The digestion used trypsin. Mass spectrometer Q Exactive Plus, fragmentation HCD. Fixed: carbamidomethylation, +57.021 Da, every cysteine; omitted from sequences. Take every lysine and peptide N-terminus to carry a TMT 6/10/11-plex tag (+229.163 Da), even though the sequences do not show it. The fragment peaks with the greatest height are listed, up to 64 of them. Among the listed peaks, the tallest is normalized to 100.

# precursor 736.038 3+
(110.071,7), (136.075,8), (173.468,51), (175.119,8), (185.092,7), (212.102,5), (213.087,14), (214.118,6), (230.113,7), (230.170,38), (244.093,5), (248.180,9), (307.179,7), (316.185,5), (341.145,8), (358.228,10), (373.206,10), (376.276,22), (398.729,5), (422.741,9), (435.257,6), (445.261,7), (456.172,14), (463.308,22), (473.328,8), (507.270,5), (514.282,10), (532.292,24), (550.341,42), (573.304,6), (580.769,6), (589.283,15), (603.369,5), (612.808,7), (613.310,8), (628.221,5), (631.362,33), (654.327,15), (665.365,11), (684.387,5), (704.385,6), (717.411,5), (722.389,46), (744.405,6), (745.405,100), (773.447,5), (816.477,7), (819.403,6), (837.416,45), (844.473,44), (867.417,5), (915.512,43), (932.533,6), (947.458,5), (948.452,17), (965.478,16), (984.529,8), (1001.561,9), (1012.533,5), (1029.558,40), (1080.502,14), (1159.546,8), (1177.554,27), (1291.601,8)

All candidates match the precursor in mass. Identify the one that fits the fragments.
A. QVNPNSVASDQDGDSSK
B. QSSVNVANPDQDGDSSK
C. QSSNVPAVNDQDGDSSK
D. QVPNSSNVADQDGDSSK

Which one? B, QSSVNVANPDQDGDSSK. Matches (b and y ions) = 9 for A, 19 for B, 12 for C and 9 for D.

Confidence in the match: 0.99
Peak assignments: {"PD-CO internal": 185.092, "NP internal": 212.102, "PD internal": 213.087, "VN internal": 214.118, "whole tag": 230.170, "DQ internal": 244.093, "PDQ internal": 341.145, "b1": 358.228, "y1": 376.276, "b2": 445.261, "PDQD internal": 456.172, "y2": 463.308, "b3-H2O": 514.282, "b3": 532.292, "y3": 550.341, "y9-NH3^2": 580.769, "y9^2": 589.283, "a4": 603.369, "PDQDGD internal": 628.221, "b4": 631.362, "y4": 665.365, "y5-H2O": 704.385, "a5": 717.411, "y5": 722.389, "b5": 745.405, "a6": 816.477, "y6-H2O": 819.403, "y6": 837.416, "b6": 844.473, "b7": 915.512, "y7-H2O": 947.458, "y7-NH3": 948.452, "y7": 965.478, "a8": 1001.561, "b8-NH3": 1012.533, "b8": 1029.558, "y8": 1080.502, "y9-H2O": 1159.546, "y9": 1177.554, "y10": 1291.601}